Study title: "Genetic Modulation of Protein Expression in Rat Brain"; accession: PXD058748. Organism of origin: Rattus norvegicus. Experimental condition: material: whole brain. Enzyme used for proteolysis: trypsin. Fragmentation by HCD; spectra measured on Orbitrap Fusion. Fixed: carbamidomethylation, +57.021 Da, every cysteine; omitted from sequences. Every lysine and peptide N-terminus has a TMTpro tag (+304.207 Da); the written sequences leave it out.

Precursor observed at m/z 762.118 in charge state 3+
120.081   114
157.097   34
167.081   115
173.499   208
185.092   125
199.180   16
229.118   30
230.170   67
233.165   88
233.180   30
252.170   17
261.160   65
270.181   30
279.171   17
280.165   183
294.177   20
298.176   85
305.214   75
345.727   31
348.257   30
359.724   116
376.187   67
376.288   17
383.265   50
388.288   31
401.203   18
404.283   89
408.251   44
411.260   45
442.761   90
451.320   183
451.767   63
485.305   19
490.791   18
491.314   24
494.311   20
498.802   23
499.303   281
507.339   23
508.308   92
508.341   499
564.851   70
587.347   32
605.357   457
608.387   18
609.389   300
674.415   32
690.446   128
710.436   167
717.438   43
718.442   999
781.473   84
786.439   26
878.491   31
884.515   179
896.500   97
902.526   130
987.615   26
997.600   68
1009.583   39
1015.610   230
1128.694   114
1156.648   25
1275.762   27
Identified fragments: y1 (451.320); y2 (508.341); y3 (609.389); y4 (710.436); y5 (781.473); y6 (896.500); y7 (1009.583); y8 (1156.648); b1 (404.283); b2 (491.314); b3 (605.357); b4 (718.442); b6 (902.526); b7 (1015.610); b8 (1128.694); b9 (1275.762); y6-H2O (878.491); b3-H2O (587.347); b6-H2O (884.515); b7-H2O (997.600); a1 (376.288); a4 (690.446); a7 (987.615); internal PS-CO (157.097); internal PS-H2O (167.081); internal PS (185.092); internal LD (229.118); internal IF-CO (233.165); internal IF (261.160); internal IPS-H2O (280.165); internal IPS (298.176); internal FLD (376.187); internal LDAT (401.203); internal IPSL (411.260); immonium F (120.081); intact tag (305.214)
Candidates:
- VSNIPSLIFLDATTGK 0.99
Modifications: only the fixed ones
Calculated monoisotopic mass: 2283.3335 Da
Cleavages seen: 14 of 15
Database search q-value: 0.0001
Organism: Rattus norvegicus